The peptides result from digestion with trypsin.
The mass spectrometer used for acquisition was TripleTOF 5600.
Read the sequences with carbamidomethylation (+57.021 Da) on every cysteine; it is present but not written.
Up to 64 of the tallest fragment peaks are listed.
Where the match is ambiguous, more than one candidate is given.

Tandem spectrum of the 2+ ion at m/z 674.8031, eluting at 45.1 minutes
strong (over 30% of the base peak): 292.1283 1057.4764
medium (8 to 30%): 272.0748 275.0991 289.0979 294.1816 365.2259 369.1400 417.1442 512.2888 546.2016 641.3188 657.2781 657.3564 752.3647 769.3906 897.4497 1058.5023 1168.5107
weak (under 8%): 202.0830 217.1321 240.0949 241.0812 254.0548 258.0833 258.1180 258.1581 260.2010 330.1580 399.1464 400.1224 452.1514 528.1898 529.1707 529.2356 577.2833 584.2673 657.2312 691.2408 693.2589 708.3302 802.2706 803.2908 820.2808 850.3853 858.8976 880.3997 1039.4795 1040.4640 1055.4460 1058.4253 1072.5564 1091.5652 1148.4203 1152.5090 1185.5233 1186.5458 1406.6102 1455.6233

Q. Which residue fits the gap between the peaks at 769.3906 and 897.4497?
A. The gap comes to 128.0591. The residue that fits is glutamine (Q), residue mass 128.0586.

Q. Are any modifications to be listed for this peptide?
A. No reportable modification.

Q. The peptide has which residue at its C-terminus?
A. The residue is lysine (K).

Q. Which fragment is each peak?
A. y2 (294.1816) | y4 (512.2888) | y5 (641.3188) | y6 (769.3906) | y7 (897.4497) | y8 (1057.4764) | y8++ (529.2356) | y9 (1185.5233) | b2 (292.1283) | b3 (452.1514) | b8 (1055.4460) | y6-NH3 (752.3647) | y8-H2O (1039.4795) | y8-NH3 (1040.4640) | y9-NH3 (1168.5107) | y9-H2O++ (584.2673) | b2-NH3 (275.0991) | b5-NH3 (691.2408) | b6-NH3 (820.2808) | int QC (289.0979)

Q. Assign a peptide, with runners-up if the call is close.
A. YQCQQEFAFK, 99%

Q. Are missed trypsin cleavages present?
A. The peptide contains none.